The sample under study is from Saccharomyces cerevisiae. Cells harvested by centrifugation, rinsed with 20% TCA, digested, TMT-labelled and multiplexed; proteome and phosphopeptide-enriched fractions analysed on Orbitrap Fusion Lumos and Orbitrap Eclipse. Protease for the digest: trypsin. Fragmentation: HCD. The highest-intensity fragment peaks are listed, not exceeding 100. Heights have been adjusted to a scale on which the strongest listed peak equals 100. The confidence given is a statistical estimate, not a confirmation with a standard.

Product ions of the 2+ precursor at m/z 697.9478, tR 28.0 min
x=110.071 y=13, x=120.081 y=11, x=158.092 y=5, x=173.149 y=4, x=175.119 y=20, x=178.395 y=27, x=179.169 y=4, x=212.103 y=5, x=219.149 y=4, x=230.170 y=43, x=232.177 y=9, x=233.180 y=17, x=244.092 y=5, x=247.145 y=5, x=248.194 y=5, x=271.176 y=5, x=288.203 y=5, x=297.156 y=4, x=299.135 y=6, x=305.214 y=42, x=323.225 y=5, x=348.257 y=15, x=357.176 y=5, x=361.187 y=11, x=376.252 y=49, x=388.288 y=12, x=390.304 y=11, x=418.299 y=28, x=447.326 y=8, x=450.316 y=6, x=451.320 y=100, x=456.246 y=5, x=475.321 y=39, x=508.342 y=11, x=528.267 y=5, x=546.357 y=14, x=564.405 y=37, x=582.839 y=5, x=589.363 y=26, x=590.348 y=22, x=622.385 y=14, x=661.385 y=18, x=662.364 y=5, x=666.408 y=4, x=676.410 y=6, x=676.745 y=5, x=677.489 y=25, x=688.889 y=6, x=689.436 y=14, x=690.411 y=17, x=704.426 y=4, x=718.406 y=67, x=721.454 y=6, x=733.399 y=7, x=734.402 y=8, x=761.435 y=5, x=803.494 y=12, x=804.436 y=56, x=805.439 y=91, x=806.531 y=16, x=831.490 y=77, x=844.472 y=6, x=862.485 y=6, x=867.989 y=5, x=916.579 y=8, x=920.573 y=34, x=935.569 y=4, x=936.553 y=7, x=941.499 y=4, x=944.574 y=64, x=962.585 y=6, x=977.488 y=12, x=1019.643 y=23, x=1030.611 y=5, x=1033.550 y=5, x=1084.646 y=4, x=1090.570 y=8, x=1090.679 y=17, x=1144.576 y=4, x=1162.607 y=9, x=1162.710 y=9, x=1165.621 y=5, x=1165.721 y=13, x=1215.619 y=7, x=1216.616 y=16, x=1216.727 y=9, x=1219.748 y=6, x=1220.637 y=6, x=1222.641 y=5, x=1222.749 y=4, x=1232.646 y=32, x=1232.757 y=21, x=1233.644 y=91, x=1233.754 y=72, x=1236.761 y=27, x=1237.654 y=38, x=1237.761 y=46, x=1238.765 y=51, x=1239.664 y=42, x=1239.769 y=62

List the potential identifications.
1. [+304.2071]-AVNELIK[+304.2071] - very strong, 99%

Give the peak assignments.
305.214 [whole tag], 348.257 [a1], 357.176 [int NEL], 376.252 [b1], 447.326 [a2], 451.320 [y1], 456.246 [int VNEL], 475.321 [b2], 564.405 [y2], 589.363 [b3], 677.489 [y3], 689.436 [p-NH3 2+], 690.411 [a4], 718.406 [b4], 803.494 [a5], 806.531 [y4], 831.490 [b5], 916.579 [a6], 920.573 [y5], 944.574 [b6], 1019.643 [y6]

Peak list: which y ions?
y1, y2, y3, y4, y5 and y6.

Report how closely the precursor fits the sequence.
The calculated m/z equals 697.9468; accordingly, the error equals +1.5 ppm.

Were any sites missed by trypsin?
No site was missed.

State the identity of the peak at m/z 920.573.
The annotation at m/z 920.573 is y5, which stands for the last 5 residues (NELIK), charge 1+.